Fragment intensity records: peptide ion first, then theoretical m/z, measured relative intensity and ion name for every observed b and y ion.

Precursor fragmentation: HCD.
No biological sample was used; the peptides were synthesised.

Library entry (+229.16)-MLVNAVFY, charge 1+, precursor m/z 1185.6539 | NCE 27
361.211 | 13 b1
474.295 | 25 b2
573.363 | 41 b3
687.406 | 29 b4
758.443 | 68 b5
857.512 | 100 b6
1004.580 | 39 b7

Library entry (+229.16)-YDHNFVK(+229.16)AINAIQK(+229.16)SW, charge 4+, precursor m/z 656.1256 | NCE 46
205.097 | 7 y1
292.129 | 5 y2
323.163 | 49 b3^2
380.185 | 100 b4^2
393.234 | 9 b1
453.719 | 27 b5^2
454.924 | 28 b7^3
478.603 | 11 b8^3
503.253 | 3 b6^2
508.260 | 77 b2
554.312 | 2 b10^3
645.319 | 30 b3
649.387 | 18 y3
681.882 | 11 b7^2
717.401 | 7 b8^2
773.943 | 2 b9^2
777.446 | 18 y4
830.964 | 7 b10^2
866.483 | 1 b11^2
890.530 | 4 y5
906.431 | 3 b5
961.567 | 1 y6
1005.499 | 3 b6
1075.610 | 1 y7

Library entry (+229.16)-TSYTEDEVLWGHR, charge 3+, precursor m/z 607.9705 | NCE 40
175.119 | 80 y1
312.178 | 12 y2
331.218 | 22 b1
369.199 | 59 y3
418.250 | 60 b2
555.279 | 99 y4
581.313 | 65 b3
668.363 | 74 y5
682.361 | 42 b4
767.431 | 26 y6
811.404 | 28 b5
896.474 | 10 y7
926.430 | 100 b6
1011.501 | 12 y8
1055.473 | 53 b7
1140.543 | 4 y9
1154.542 | 7 b8
1267.625 | 2 b9

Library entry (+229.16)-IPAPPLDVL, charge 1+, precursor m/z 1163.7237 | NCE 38
231.170 | 2 y2
343.254 | 86 b1
440.307 | 22 b2
511.344 | 39 b3
556.334 | 15 y5
608.397 | 2 b4
653.387 | 100 y6
821.477 | 2 y8
933.561 | 4 b7

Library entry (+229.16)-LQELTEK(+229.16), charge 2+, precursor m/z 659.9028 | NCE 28
343.254 | 100 b1
376.276 | 84 y1
471.313 | 46 b2
505.318 | 31 y2
600.355 | 65 b3
606.366 | 57 y3
713.440 | 47 b4
719.450 | 63 y4
814.487 | 20 b5
848.493 | 39 y5
943.530 | 34 b6
976.551 | 55 y6

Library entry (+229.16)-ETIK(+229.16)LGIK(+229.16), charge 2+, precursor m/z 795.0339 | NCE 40
359.213 | 31 b1
376.276 | 100 y1
460.260 | 35 b2
465.805 | 6 b4^2
489.360 | 10 y2
522.347 | 5 b5^2
546.381 | 48 y3
550.858 | 11 b6^2
565.407 | 6 y6^2
573.345 | 24 b3
615.931 | 18 y7^2
659.465 | 27 y4
930.602 | 47 b4
1016.723 | 26 y5
1043.687 | 19 b5
1100.708 | 19 b6
1129.807 | 6 y6
1213.792 | 13 b7
1230.855 | 12 y7

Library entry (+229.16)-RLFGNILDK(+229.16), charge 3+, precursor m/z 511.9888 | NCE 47
193.639 | 23 b1^2
250.181 | 2 b2^2
323.716 | 4 b3^2
352.226 | 12 b4^2
376.276 | 100 y1
386.271 | 18 b1
409.248 | 60 b5^2
465.790 | 7 b6^2
491.303 | 73 y2
499.355 | 2 b2
522.332 | 2 b7^2
579.845 | 5 b8^2
604.387 | 38 y3
646.424 | 3 b3
703.445 | 10 b4
717.471 | 3 y4
817.488 | 39 b5
888.535 | 2 y6
930.572 | 4 b6
1158.683 | 3 b8